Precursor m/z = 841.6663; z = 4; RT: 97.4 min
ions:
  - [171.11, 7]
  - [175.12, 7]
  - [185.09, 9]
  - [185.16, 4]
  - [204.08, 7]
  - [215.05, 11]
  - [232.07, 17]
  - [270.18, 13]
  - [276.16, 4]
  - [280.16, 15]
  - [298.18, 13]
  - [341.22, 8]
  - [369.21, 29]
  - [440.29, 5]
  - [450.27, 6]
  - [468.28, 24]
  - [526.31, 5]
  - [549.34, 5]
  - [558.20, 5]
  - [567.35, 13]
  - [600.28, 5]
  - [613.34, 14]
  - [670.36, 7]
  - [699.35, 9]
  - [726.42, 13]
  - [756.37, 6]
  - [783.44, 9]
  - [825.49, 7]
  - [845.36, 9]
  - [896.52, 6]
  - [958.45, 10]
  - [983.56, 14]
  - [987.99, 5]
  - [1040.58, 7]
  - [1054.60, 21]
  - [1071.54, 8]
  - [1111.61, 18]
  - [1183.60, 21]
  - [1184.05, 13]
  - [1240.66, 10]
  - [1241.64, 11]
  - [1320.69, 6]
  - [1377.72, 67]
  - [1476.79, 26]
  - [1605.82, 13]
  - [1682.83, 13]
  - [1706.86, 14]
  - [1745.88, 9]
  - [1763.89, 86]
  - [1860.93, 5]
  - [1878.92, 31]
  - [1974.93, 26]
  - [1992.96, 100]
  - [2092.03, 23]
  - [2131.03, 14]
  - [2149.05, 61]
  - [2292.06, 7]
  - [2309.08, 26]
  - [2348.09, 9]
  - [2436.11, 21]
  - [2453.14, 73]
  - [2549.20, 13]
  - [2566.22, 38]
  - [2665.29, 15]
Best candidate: AC[Carbamidomethyl]PSIAVVLSGC[Carbamidomethyl]GVNDGTEVHE[Carbamidomethyl]ASAVLSHITR (confidence 60%); alternatively AC[Carbamidomethyl]PSIAVVLSGC[Carbamidomethyl]GVNDGTEVH[Carbamidomethyl]EASAVLSHITR (confidence 10%); alternatively something else (confidence 30%)
Too few site-determining ions to place the modification firmly.
Observed mass: 3362.636 Da
Annotation (top candidate):
- 171.11: int. AV
- 175.12: y1+
- 185.09: int. PS
- 204.08: a2+
- 232.07: b2+
- 270.18: int. AVV
- 276.16: y2+
- 280.16: int. PSI-H2O
- 298.18: int. PSI
- 369.21: int. PSIA
- 468.28: int. PSIAV
- 526.31: y4+
- 567.35: int. PSIAVV
- 600.28: b6+
- 613.34: y5+
- 699.35: b7+
- 726.42: y6+
- 825.49: y7+
- 896.52: y8+
- 983.56: y9+
- 987.99: y18-H2O++
- 1054.60: y10+
- 1240.66: y11+
- 1377.72: y12+
- 1476.79: y13+
- 1605.82: y14+
- 1706.86: y15+
- 1745.88: y16-H2O+
- 1763.89: y16+
- 1860.93: y17-H2O+
- 1878.92: y17+
- 1974.93: y18-H2O+
- 1992.96: y18+
- 2092.03: y19+
- 2131.03: y20-H2O+
- 2149.05: y20+
- 2309.08: y21+
- 2348.09: y22-H2O+
- 2436.11: y23-NH3+
- 2453.14: y23+
- 2549.20: y24-NH3+
- 2566.22: y24+
- 2665.29: y25+

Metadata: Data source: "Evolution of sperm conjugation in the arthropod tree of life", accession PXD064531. The sample: organism: Cuerna striata; material: spermatostyles (pooled from several males); extract: SDS-PAGE gel slice, in-gel tryptic digest; fraction: gel slice 4. The sample was digested using trypsin. Spectra from Orbitrap Fusion Lumos.